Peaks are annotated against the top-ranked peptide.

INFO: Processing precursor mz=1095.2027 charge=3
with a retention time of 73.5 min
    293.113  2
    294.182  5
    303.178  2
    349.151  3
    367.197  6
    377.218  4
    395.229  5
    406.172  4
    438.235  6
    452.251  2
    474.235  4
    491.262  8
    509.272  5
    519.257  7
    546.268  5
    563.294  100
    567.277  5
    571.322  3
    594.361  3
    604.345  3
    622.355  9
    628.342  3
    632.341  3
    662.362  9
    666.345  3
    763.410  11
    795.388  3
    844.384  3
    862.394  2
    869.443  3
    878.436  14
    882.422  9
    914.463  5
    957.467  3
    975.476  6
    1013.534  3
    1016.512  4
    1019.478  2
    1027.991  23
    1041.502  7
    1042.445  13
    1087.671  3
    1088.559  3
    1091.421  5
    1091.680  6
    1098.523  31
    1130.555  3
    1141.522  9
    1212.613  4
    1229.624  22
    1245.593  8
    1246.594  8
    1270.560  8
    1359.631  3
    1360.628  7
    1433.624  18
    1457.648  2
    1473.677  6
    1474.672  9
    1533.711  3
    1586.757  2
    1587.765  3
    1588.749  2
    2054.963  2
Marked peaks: y(3) +YGK at 367.197 | y(4) +A at 438.235 | y(5) +E at 567.277 | y(6) +V at 666.345 | y(7) +E at 795.388 | y(8) +S at 882.422 | y(9) +C[Carbamidomethyl] at 1042.445 | y(10) +V at 1141.522 | y(11) +E at 1270.560 | y(12) +Y at 1433.624 | y(18) at 2054.963 | y(18)^2 at 1027.991 | b(8) at 869.443 | b(9) +F at 1016.512 | b(10) +N at 1130.555 | b(11) +V at 1229.624 | y(18)-NH3^2 at 1019.478 | internal-VPP at 294.182 | internal-PPVT at 395.229 | internal-PPVTN at 509.272 | internal-PLFNV at 571.322 | internal-PPVTNI at 622.355
Sequences that fit:
1) ILDEMGPLFNVPPVTNIYEVC[Carbamidomethyl]SEVEAYGK	99%
Formula: C148H227N33O47S2 | Mass error: +1.0 ppm | Measured neutral mass: 3282.586 Da | Stretches of unproven order: I1-L8, P12-I17, Y27-K29

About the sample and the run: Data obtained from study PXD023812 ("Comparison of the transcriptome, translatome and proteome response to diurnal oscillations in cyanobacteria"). Biological source: Synechocystis sp. PCC 6803 substr. GT-I. Experimental condition: strain: PCC 6803 substrain GT-I; material: cells; medium: BG-11; setting: turbidostat photobioreactor, artificial day-night light regime, 7% CO2. Protein cleavage by trypsin. Which instrument and fragmentation? Q Exactive HF and HCD.